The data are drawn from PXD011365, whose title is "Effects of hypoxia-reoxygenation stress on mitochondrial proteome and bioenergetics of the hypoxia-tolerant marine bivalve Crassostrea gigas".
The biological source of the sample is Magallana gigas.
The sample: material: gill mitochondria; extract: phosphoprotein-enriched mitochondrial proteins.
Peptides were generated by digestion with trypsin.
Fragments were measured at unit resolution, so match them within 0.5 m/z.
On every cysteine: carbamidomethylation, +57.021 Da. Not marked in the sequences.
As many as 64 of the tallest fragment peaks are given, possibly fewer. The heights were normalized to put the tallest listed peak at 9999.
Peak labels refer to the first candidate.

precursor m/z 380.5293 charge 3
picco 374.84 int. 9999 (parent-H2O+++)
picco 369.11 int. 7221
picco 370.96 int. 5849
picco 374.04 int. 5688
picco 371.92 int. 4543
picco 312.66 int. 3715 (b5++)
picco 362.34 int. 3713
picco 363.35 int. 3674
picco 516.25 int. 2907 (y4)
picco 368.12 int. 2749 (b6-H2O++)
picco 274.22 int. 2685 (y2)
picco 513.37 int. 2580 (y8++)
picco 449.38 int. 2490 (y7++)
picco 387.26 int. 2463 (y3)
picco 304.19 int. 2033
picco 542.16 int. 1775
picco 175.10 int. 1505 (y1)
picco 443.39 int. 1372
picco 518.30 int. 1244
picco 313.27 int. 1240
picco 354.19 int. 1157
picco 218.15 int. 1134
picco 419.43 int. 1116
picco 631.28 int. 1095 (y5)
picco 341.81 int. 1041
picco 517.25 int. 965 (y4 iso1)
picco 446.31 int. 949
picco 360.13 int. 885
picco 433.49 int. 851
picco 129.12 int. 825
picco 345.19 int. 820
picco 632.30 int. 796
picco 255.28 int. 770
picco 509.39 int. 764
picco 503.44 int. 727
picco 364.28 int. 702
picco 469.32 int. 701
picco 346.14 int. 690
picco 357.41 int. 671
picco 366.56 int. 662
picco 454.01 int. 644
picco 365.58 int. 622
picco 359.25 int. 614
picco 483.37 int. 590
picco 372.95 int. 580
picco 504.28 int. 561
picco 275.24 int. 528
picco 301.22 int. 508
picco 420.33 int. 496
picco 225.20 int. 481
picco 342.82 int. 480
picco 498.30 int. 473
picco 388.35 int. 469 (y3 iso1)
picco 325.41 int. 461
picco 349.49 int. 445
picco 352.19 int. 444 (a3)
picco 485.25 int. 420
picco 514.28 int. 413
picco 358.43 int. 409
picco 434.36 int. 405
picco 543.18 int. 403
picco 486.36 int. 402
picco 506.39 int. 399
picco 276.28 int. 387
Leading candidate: NKHEDELVR (high, 90%)
Calculated monoisotopic mass: 1138.5731 Da; Matched intensity: 35%; Bonds covered: 7 of 8; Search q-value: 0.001